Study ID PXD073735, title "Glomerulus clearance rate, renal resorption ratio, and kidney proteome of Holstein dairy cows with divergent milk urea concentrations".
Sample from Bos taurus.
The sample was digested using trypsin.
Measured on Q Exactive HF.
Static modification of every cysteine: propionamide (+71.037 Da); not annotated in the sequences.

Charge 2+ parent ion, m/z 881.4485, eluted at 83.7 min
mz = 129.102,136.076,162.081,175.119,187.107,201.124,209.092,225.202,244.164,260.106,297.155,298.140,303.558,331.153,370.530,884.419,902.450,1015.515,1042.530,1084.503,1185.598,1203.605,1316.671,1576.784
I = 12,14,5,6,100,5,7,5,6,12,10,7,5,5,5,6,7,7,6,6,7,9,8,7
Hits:
1. KLSEVEESISTLMQPA [probable]
Mods: none; Monoisotopic mass: 1760.8866 Da; Backbone bonds with an ion: 5 of 15; Organism: Bos taurus; Neutral mass: 1760.882 Da
Peak labels:
- y2, 187.107
- internal LS, 201.124
- internal MQ, 260.106
- y3-H2O, 297.155
- y3-NH3, 298.140
- b8-H2O, 884.419
- b8, 902.450
- b9, 1015.515
- b11-H2O, 1185.598
- b11, 1203.605
- b12, 1316.671